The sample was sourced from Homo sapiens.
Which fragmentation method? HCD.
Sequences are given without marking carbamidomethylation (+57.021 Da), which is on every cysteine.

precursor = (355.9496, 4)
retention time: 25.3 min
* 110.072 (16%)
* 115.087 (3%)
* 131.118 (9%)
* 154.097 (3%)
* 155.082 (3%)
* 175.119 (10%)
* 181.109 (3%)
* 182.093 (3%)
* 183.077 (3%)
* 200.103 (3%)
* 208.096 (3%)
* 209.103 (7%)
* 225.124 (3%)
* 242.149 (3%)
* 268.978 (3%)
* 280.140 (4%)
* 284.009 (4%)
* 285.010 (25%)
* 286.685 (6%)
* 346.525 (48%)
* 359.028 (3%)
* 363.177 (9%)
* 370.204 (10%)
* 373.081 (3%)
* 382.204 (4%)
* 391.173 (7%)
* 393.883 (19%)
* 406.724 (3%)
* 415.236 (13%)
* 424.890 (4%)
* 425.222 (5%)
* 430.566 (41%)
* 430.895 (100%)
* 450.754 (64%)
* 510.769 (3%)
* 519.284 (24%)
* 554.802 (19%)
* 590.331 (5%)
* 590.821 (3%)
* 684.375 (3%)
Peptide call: LQAAHAQEQIRR
Confidence: 99%
PTMs: none | Monoisotopic mass: 1419.7695 Da | Intensity explained: 52% | From protein: Alpha-S1-casein (CSN1S1, P47710) | Position in protein: 114-125 | Taxon: Homo sapiens | Neutral mass: 1419.769 Da
Assigned peaks:
mz,ion
110.072,immonium H
175.119,y1
181.109,internal AH-CO
200.103,internal QA
209.103,internal AH
225.124,b2-NH3
242.149,b2
280.140,internal AAH
286.685,y4^2
346.525,y8^3
370.204,y9^3
393.883,y10^3
406.724,y6-NH3^2
415.236,y6^2
450.754,y7^2
510.769,y8-NH3^2
519.284,y8^2
554.802,y9^2
684.375,y5-NH3